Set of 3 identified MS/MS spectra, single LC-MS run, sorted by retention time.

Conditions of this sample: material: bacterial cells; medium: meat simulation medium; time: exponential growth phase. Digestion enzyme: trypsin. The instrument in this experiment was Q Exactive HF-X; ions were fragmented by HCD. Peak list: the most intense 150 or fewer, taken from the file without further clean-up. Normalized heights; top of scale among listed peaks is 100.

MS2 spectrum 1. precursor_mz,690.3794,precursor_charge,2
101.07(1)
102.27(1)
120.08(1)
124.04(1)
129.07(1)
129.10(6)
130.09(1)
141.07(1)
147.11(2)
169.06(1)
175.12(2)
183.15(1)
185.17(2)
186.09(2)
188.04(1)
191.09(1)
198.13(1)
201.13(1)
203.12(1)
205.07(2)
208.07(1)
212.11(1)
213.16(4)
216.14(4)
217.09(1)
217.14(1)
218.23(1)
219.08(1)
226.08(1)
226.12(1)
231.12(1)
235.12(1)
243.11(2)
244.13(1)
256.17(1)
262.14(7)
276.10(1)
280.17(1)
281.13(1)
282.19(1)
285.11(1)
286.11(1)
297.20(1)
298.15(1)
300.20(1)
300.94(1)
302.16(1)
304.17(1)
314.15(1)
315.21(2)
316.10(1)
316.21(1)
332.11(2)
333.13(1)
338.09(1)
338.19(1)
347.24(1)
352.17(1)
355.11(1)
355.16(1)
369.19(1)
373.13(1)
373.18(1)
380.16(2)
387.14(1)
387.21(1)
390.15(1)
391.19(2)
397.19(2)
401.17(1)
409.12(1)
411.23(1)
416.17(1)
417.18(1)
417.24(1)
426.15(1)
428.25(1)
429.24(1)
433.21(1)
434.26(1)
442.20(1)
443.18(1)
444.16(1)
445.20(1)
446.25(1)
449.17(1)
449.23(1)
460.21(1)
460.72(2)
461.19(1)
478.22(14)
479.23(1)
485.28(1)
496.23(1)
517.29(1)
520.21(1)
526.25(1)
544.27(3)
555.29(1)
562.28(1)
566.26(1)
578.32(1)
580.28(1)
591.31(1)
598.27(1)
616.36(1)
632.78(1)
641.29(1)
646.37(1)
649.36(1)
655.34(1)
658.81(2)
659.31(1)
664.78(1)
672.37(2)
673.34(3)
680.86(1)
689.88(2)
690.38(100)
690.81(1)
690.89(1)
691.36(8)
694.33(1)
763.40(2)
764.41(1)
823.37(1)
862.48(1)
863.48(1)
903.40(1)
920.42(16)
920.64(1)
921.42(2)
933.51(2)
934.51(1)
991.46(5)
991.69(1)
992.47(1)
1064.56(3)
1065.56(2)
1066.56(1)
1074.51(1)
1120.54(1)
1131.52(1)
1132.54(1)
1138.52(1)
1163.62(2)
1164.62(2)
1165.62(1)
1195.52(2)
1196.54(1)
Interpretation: SKVMAVNAGSSSLK as its M+1 isotope (99%)
Peak identities:
y1: 147.11
y3: 347.24
y4: 434.26
y6: 578.32
y7: 649.36
y8: 763.40
y9: 862.48
y10: 933.51
y11: 1064.56
y12: 1163.62
y13²⁺: 646.37
b2: 216.14
b3: 315.21
b4: 446.25
b5: 517.29
b6: 616.36
y1-H2O: 129.10
y1-NH3: 130.09
y4-NH3: 417.24
b2-H2O: 198.13
b3-H2O: 297.20
precursor²⁺: 689.88
b2 13C: 217.14
b3 13C: 316.21
y8 13C: 764.41
y9 13C: 863.48
y10 13C: 934.51
y11 13C: 1065.56
y11 13C2: 1066.56
y12 13C: 1164.62
y12 13C2: 1165.62

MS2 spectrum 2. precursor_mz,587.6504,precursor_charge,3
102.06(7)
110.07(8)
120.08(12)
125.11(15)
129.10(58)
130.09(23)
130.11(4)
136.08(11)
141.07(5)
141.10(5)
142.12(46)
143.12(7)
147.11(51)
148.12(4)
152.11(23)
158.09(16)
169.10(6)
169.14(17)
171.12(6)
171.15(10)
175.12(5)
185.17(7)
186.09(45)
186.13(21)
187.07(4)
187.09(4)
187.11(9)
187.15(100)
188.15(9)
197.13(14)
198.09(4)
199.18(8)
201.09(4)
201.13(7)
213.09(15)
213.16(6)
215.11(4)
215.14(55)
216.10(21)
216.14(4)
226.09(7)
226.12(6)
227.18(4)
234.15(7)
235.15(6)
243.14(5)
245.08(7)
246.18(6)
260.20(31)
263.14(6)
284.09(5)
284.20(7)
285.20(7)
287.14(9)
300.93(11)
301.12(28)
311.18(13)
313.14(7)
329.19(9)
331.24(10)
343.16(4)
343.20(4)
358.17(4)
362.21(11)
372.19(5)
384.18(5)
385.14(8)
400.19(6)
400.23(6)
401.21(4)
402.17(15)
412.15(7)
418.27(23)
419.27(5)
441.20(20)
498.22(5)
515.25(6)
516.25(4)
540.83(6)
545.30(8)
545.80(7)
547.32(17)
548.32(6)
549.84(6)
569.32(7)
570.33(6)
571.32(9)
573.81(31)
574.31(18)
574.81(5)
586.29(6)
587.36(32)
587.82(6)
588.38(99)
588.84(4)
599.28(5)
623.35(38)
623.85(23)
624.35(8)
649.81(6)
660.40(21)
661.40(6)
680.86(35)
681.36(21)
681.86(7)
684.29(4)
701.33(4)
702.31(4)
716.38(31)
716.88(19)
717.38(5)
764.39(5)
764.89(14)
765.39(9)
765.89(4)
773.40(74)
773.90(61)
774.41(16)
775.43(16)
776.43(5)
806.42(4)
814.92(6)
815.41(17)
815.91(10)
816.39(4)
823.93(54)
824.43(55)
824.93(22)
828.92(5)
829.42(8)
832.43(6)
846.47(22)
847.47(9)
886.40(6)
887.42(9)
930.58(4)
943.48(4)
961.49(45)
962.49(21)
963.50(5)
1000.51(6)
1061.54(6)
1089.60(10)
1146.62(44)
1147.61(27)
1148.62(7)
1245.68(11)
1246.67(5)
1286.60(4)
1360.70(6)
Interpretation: LTNADVGKDADLESAIK as its M+1 isotope (99%)
Peak identities:
y1: 147.11
y2: 260.20
y3: 331.24
y4: 418.27
y5: 547.32
y6: 660.40
y7: 775.43
y8: 846.47
y9: 961.49
y10: 1089.60
y10²⁺: 545.30
y11: 1146.62
y11²⁺: 573.81
y12: 1245.68
y12²⁺: 623.35
y13: 1360.70
y13²⁺: 680.86
y14²⁺: 716.38
y15²⁺: 773.40
y16²⁺: 823.93
b2: 215.14
b3: 329.19
b5: 515.25
y1-H2O: 129.10
y1-NH3: 130.09
y4-NH3²⁺: 201.13
y9-H2O: 943.48
y15-H2O²⁺: 764.39
y15-NH3²⁺: 764.89
y16-H2O²⁺: 814.92
y16-NH3²⁺: 815.41
b2-H2O: 197.13
b3-H2O: 311.18
b5-NH3: 498.22
a2: 187.15
int. NA-CO: 158.09
int. NA: 186.09
int. GK: 186.13
int. AD: 187.07
int. DV-CO: 187.11
int. TN-H2O: 198.09
int. DV: 215.11
int. TN: 216.10
int. LE: 243.14
int. TNA: 287.14
int. NAD: 301.12
int. ADVG: 343.16
int. DLE: 358.17
int. GKDA: 372.19
int. NADV: 400.19
int. LESA: 401.21
int. TNAD: 402.17
immonium E: 102.06
y1-H2O 13C: 130.11
y1 13C: 148.12
int. NA 13C: 187.09
a2 13C: 188.15
b2 13C: 216.14
y4 13C: 419.27
y10²⁺ 13C: 545.80
y5 13C: 548.32
y11²⁺ 13C: 574.31
y11²⁺ 13C2: 574.81
y12²⁺ 13C: 623.85
y12²⁺ 13C2: 624.35
y6 13C: 661.40
y13²⁺ 13C: 681.36
y13²⁺ 13C2: 681.86
y14²⁺ 13C: 716.88
y14²⁺ 13C2: 717.38
y15-NH3²⁺ 13C: 765.39
y15-NH3²⁺ 13C2: 765.89
y15²⁺ 13C: 773.90
y15²⁺ 13C2: 774.41
y7 13C: 776.43
y16-NH3²⁺ 13C: 815.91
y16²⁺ 13C: 824.43
y16²⁺ 13C2: 824.93
y8 13C: 847.47
y9 13C: 962.49
y9 13C2: 963.50
y11 13C: 1147.61
y11 13C2: 1148.62
y12 13C: 1246.67

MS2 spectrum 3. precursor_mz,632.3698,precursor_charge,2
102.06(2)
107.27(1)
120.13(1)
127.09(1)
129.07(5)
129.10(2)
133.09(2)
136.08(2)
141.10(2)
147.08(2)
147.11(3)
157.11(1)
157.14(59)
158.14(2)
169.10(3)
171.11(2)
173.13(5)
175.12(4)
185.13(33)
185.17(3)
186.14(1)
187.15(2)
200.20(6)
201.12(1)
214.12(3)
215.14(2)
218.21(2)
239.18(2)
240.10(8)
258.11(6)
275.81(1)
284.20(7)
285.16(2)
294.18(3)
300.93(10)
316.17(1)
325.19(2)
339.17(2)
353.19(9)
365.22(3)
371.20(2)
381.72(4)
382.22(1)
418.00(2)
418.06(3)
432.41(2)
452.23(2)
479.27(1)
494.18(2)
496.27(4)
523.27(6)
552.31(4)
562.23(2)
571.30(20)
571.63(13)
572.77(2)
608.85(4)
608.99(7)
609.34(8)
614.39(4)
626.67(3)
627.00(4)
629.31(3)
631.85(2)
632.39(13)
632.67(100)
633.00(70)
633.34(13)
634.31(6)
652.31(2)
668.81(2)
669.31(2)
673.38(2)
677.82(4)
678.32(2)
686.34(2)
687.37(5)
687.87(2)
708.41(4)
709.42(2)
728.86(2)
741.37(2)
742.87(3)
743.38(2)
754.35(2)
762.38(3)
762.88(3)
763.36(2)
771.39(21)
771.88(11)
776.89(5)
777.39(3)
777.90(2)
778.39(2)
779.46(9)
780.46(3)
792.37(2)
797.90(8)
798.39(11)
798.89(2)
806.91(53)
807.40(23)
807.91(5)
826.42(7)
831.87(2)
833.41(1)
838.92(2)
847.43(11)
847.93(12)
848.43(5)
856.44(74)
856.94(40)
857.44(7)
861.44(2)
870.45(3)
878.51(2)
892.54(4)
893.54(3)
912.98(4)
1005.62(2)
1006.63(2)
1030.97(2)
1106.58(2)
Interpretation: EQLLAVLMAFK as its M+1 isotope (90%)
Peak identities:
y1: 147.11
y2: 294.18
y3: 365.22
y4: 496.27
y5: 609.34
y6: 708.41
y7: 779.46
y8: 892.54
y9: 1005.62
b2: 258.11
b3: 371.20
y1-H2O: 129.10
y7-NH3²⁺: 381.72
b2-H2O: 240.10
b3-H2O: 353.19
a1: 102.06
y7-NH3²⁺ 13C: 382.22
y6 13C: 709.42
y7 13C: 780.46
y8 13C: 893.54
y9 13C: 1006.63